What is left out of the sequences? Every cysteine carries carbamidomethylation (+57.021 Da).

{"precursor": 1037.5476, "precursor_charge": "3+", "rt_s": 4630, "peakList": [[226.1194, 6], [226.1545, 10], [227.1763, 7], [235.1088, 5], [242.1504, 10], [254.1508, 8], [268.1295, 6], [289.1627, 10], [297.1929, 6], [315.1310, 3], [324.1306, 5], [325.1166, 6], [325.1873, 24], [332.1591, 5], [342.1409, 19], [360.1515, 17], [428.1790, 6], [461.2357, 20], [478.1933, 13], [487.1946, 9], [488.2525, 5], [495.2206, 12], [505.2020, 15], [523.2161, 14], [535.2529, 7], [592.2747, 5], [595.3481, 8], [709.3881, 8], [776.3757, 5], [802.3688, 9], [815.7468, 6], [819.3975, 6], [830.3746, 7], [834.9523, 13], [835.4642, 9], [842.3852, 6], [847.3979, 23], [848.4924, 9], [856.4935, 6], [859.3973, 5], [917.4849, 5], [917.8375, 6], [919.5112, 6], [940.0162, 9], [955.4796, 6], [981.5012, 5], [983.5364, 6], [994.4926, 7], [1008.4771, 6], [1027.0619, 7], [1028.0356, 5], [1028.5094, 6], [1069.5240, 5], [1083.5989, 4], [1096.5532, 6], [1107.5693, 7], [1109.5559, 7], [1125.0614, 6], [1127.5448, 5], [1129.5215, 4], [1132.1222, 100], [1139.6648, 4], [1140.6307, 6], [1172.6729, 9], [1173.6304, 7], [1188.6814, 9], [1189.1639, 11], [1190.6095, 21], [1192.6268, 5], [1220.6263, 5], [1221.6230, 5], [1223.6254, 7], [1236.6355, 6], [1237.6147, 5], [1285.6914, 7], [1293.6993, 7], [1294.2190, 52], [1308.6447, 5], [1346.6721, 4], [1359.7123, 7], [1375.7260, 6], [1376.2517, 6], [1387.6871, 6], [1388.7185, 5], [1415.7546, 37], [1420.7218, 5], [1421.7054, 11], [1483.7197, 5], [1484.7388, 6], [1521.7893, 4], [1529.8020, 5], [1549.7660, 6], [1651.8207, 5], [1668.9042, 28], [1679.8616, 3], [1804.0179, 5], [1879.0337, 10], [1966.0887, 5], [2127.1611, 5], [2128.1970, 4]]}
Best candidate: SSGGAYPNIPLSSPLPGVPKPVFATVDGQEK at M+1 [0.90]
Modified residues: none
Matched intensity: 57%
Bonds covered: 15 of 30
Protein: Mitochondrial-processing peptidase subunit alpha (PMPCA, Q10713)
Neutral mass: 3109.621 Da (M+1 peak)
Residues whose order the peaks leave open: S1-A5, P7-N8, P14-L15, P16-V18, P19-K20, P21-V22, T25-D27, G28-K31
Annotated peaks: 1132.1222 is b_23^2+; 1294.2190 is y_25^2+; 1415.7546 is y_13; 1668.9042 is y_16; 325.1873 is PNI internal; 847.3979 is b_9; 1190.6095 is y_11; 461.2357 is y_4; 342.1409 is b_5-18; 360.1515 is b_5; 505.2020 is b_6-18; 523.2161 is b_6; 834.9523 is y_16^2+; 495.2206 is a_6; 1879.0337 is y_18; 226.1545 is PK internal; 1188.6814 is y_23^2+; 940.0162 is y_18^2+; 254.1508 is PGV internal; 595.3481 is PLSSPL internal; 994.4926 is y_9; 1027.0619 is y_20^2+; 1285.6914 is y_25-17^2+; 830.3746 is b_9-17; 819.3975 is a_9; 1375.7260 is y_26^2+; 983.5364 is y_19^2+; 776.3757 is y_7; 235.1088 is AY internal; 1966.0887 is y_19; 488.2525 is YPNI internal; 1127.5448 is b_12-17; 332.1591 is a_5; 1083.5989 is y_21^2+; 315.1310 is GQE internal

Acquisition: Taxonomy: Homo sapiens. The sample: material: lung tissue; clinical group: lung adenocarcinoma tumor; method: nanoLC-MS/MS, Q Exactive Plus, data-dependent, label-free. The fragmentation method was HCD.